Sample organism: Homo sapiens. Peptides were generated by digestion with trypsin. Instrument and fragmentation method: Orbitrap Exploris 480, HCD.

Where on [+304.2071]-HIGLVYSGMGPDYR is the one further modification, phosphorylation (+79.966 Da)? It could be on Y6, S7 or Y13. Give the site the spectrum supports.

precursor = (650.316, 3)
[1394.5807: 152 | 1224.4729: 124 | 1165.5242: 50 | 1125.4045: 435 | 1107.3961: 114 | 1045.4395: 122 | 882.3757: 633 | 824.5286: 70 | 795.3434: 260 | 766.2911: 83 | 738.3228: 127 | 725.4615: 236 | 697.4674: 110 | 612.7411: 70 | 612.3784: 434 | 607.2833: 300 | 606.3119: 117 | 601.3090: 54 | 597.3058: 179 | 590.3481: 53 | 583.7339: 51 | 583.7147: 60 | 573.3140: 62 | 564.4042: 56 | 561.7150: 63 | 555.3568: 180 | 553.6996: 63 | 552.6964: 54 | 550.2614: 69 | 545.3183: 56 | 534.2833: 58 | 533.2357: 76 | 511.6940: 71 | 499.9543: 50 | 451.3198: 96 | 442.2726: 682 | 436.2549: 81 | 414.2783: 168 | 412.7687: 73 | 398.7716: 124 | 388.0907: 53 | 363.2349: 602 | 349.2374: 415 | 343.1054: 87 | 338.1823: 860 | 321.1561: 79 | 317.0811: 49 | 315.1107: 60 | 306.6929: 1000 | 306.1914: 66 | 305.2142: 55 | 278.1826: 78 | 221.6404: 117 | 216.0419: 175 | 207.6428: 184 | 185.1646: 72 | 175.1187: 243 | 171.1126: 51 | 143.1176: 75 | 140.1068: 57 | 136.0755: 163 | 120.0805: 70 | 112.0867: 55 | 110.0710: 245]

Localized to Y6: [+304.2071]-HIGLVY[+79.9663]SGMGPDYR. Localization to Y6 is in line with b6^2 at 534.2833 and y8 at 882.3757; localization to S7 is not. Y6, not Y13, is consistent with y2 at 338.1823, y5 at 607.2833 and y8 at 882.3757.

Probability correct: 0.99
Annotated peaks:
* 110.0710 = Imm-H
* 112.0867 = Imm-R-NH3
* 136.0755 = Imm-Y
* 143.1176 = internal-IG-CO
* 171.1126 = internal-IG
* 175.1187 = y1
* 216.0419 = Imm-Y(ph)
* 221.6404 = b1^2
* 278.1826 = b2^2
* 305.2142 = whole tag
* 306.6929 = b3^2
* 315.1107 = internal-VY[+79.9663]-CO
* 321.1561 = y2-NH3
* 338.1823 = y2
* 343.1054 = internal-VY[+79.9663]
* 363.2349 = b4^2
* 388.0907 = internal-Y[+79.9663]SG
* 412.7687 = b5^2
* 414.2783 = a1
* 442.2726 = b1
* 533.2357 = y4-NH3
* 534.2833 = b6^2
* 550.2614 = y4
* 555.3568 = b2
* 597.3058 = b8-H2O^2
* 606.3119 = b8^2
* 607.2833 = y5
* 612.3784 = b3
* 612.7411 = y10^2
* 697.4674 = a4
* 725.4615 = b4
* 738.3228 = y6
* 795.3434 = y7
* 824.5286 = b5
* 882.3757 = y8
* 1107.3961 = y9-H2O
* 1125.4045 = y9
* 1224.4729 = y10
* 1394.5807 = y12